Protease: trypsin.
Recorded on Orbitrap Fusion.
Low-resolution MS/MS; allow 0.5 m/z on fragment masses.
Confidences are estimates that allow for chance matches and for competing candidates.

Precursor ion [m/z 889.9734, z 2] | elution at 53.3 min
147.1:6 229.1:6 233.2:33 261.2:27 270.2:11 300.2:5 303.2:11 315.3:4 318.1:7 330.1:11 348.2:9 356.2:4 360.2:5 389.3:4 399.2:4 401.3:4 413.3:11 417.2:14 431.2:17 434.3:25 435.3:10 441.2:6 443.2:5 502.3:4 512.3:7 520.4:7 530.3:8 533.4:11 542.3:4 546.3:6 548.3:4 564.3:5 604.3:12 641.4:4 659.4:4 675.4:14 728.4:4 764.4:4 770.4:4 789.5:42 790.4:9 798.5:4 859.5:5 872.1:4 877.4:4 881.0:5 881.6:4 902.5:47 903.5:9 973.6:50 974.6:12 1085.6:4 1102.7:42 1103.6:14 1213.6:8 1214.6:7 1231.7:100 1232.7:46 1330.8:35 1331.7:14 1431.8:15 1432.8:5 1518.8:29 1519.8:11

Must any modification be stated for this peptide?
No, nothing to report.

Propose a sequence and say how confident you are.
IFSTVEEAINAAVMGVK, probability 99%

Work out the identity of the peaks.
147.1 (y1), 233.2 (a2), 261.2 (b2), 303.2 (y3), 330.1 (b3-H2O), 348.2 (b3), 417.2 (y4-NH3), 431.2 (b4-H2O), 434.3 (y4), 435.3 (y4 M+1), 520.4 (a5), 530.3 (b5-H2O), 533.4 (y5), 548.3 (b5), 604.3 (y6), 659.4 (b6-H2O), 675.4 (y7), 789.5 (y8), 790.4 (y8 M+1), 859.5 (b8-H2O), 877.4 (b8), 881.0 (precursor-H2O^2), 902.5 (y9), 903.5 (y9 M+1), 973.6 (y10), 974.6 (y10 M+1), 1085.6 (y11-NH3), 1102.7 (y11), 1103.6 (y11 M+1), 1213.6 (y12-H2O), 1231.7 (y12), 1232.7 (y12 M+1), 1330.8 (y13), 1331.7 (y13 M+1), 1431.8 (y14), 1432.8 (y14 M+1), 1518.8 (y15), 1519.8 (y15 M+1)

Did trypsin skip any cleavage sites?
Missed cleavages: none.

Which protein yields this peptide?
Succinate--CoA ligase (ADP-forming) (Nmar_1123, A9A4P1), residues 351 to 367.